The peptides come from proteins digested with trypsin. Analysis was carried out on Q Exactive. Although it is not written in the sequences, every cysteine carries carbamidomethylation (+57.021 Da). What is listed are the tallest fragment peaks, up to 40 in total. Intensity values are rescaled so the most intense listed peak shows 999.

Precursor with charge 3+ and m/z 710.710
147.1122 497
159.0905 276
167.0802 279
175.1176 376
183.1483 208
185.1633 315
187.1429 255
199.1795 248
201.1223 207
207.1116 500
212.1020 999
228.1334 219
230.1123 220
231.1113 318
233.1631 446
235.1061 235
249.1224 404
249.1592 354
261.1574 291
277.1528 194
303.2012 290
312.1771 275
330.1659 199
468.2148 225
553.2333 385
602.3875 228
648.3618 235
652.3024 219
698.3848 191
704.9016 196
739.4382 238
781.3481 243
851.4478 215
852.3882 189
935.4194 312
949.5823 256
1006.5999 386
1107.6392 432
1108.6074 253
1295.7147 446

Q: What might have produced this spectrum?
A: GTAYITDIGMTGPLHSVIGVK
Reliability: 0.99

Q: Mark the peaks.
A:
147.1122 → y1
212.1020 → b3-H2O
230.1123 → b3
303.2012 → y3
330.1659 → ITD internal
602.3875 → y6
648.3618 → y13++
704.9016 → y14++
739.4382 → y7
949.5823 → y9
1006.5999 → y10
1107.6392 → y11
1295.7147 → y13

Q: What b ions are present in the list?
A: b3.

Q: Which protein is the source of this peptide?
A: Metallophosphoesterase (NITMOv2_4169, A0A0K2GI66), residues 190 to 210.